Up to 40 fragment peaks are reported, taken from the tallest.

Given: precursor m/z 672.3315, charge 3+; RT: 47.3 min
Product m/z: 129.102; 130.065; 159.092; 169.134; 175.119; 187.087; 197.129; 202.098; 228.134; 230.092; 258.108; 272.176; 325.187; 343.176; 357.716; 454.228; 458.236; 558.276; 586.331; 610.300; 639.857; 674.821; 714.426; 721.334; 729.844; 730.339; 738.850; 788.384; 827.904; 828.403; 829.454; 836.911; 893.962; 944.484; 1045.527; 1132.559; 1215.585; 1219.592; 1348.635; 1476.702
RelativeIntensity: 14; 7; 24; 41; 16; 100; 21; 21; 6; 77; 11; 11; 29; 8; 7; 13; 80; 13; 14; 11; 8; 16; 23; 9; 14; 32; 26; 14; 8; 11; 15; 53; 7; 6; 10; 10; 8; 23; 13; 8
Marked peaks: 175.119 -> y1 +R, 458.236 -> y4 +PGE, 586.331 -> y5 +K, 714.426 -> y6 +K, 357.716 -> y6++, 829.454 -> y7 +D, 944.484 -> y8 +D, 1045.527 -> y9 +T, 1132.559 -> y10 +S, 1219.592 -> y11 +S, 610.300 -> y11++, 1348.635 -> y12 +E, 674.821 -> y12++, 1476.702 -> y13 +Q, 738.850 -> y13++, 788.384 -> y14++ +V, 836.911 -> y15++ +P, 558.276 -> y15+++, 230.092 -> b1 +(carb)-W, 343.176 -> b2 +L, 827.904 -> b14++, 729.844 -> y13-H2O++, 730.339 -> y13-NH3++, 828.403 -> y15-NH3++, 202.098 -> a1, 169.134 -> int PV-CO, 197.129 -> int PV, 228.134 -> int VQ, 258.108 -> int QE, 325.187 -> int PVQ, 454.228 -> int PVQE, 159.092 -> W immonium
What it could be:
1. (carb)-WLPVQESSTDDKKPGER: very high, 99%
Modifications: carbamylation on the N-terminus; Precursor error: -1.4 ppm; Share of listed intensity explained: 80%; Organism: Homo sapiens; Measured neutral mass: 2013.973 Da

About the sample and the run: The sample under study is from Homo sapiens. The sample: clinical group: histologically normal; time: adult; material: CD4+ T cells; extract: basic reversed-phase peptide fractionation; method: basic reversed-phase fractionation, LTQ Orbitrap Elite; fraction: 06. Digest: trypsin. How were the ions fragmented? By HCD.